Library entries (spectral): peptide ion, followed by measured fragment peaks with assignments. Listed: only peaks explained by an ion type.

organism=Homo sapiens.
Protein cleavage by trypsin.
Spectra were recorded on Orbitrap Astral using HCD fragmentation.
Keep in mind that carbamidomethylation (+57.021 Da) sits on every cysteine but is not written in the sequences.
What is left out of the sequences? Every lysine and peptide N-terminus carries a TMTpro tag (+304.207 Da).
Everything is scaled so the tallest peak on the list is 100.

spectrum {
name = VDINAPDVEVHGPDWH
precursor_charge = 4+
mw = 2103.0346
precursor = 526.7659
Peak m/z | INTENSITY | Annotation
110.072 | 21.6 | Imm-H
156.076 | 72.7 | y1
305.215 | 10.1 | cleaved tag
324.146 | 10.3 | y2-H2O
342.155 | 26.2 | y2
404.285 | 19.7 | b1
519.313 | 100.0 | b2
632.394 | 48.4 | b3
644.287 | 27.4 | y11++
746.432 | 24.0 | b4
1075.489 | 8.6 | y9
}
Posterior probability: 99%

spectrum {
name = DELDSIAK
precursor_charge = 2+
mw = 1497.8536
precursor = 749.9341
Peak m/z | INTENSITY | Annotation
420.240 | 79.2 | b1
451.319 | 26.1 | y1
522.357 | 100.0 | y2
549.282 | 22.2 | b2
635.440 | 31.8 | y3
722.472 | 24.8 | y4
777.394 | 55.5 | b4
837.497 | 24.9 | y5
864.421 | 18.8 | b5
950.577 | 20.1 | y6
959.495 | 42.8 | b6-H2O
977.510 | 30.0 | b6
1048.549 | 95.3 | b7
}
Posterior probability: 99%